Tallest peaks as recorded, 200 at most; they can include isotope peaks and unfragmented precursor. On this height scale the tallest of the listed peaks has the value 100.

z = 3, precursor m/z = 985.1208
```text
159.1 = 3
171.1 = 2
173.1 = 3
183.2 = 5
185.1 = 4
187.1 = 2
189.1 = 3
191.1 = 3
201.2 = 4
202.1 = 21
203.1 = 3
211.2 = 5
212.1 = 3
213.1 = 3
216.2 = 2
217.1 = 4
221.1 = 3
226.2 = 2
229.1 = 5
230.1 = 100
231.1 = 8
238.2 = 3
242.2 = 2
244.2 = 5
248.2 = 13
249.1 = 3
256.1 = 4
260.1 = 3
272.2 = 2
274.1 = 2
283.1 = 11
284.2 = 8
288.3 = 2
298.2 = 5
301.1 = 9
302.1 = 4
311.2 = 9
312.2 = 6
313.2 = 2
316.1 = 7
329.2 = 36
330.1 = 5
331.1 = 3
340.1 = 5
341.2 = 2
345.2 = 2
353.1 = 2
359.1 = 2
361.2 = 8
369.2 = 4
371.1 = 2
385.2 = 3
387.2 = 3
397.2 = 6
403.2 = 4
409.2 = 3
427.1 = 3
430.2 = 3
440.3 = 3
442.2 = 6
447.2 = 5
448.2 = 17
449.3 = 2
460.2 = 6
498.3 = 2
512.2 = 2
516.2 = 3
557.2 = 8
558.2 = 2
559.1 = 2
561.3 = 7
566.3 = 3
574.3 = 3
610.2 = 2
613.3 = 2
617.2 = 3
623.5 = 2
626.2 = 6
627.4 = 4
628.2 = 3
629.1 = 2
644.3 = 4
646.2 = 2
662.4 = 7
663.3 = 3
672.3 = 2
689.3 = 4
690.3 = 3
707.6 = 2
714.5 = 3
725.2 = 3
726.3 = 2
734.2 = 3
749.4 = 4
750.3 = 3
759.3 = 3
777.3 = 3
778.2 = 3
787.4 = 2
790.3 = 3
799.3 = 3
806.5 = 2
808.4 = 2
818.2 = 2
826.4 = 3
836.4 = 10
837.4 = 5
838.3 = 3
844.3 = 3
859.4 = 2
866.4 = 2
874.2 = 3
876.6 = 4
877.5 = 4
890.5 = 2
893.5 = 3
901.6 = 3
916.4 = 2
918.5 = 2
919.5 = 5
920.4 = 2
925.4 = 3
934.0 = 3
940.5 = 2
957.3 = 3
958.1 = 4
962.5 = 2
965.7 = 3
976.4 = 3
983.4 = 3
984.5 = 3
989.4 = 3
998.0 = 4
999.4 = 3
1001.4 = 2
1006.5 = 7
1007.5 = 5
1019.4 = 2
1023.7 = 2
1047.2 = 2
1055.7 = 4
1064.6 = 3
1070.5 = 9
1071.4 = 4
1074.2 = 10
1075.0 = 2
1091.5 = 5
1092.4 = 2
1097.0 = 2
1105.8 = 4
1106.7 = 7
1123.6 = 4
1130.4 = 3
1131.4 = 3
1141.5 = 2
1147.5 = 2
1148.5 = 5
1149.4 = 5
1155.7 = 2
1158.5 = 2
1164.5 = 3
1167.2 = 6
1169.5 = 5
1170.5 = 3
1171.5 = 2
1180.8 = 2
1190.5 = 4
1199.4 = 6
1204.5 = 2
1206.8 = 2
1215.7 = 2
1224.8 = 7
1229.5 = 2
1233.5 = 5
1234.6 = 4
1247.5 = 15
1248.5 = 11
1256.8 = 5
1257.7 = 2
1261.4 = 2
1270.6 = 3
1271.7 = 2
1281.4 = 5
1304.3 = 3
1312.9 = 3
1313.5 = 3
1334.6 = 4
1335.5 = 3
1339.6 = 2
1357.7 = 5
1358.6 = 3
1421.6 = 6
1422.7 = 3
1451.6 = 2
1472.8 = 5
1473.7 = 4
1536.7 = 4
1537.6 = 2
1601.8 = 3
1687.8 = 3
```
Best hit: (cam)-DGVLDSVTDQDSKDSTYSM(ox)SSTLSLTK
Confidence in the match: 0.65
Alternative assignments: D(cam)GVLDSVTDQDSKDSTYSM(ox)SSTLSLTK (0.10); anything else (0.25)
Observed mass: 2952.341 Da
Identified fragments for the leading candidate:
- 173.1: b1
- 202.1: a2
- 230.1: b2
- 248.2: y2
- 301.1: a3
- 311.2: b3-H2O
- 329.2: b3
- 361.2: y3
- 442.2: b4
- 448.2: y4
- 449.3: y4+i
- 557.2: b5
- 558.2: b5+i
- 561.3: y5
- 644.3: b6
- 662.4: y6
- 663.3: y6+i
- 749.4: y7
- 836.4: y8
- 837.4: y8+i
- 844.3: b8
- 1070.5: y10
- 1071.4: y10+i
- 1233.5: y11
- 1234.6: y11+i
- 1247.5: y23-H2O^2
- 1334.6: y12
- 1335.5: y12+i
- 1421.6: y13
- 1422.7: y13+i
- 1536.7: y14
- 1537.6: y14+i

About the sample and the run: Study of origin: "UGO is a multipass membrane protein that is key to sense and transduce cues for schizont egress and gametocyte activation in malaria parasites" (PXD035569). The sample was sourced from Plasmodium berghei ANKA. Digestion protease: trypsin. The data come from Orbitrap Fusion Lumos. Expect fragment mass errors of up to 0.5 m/z.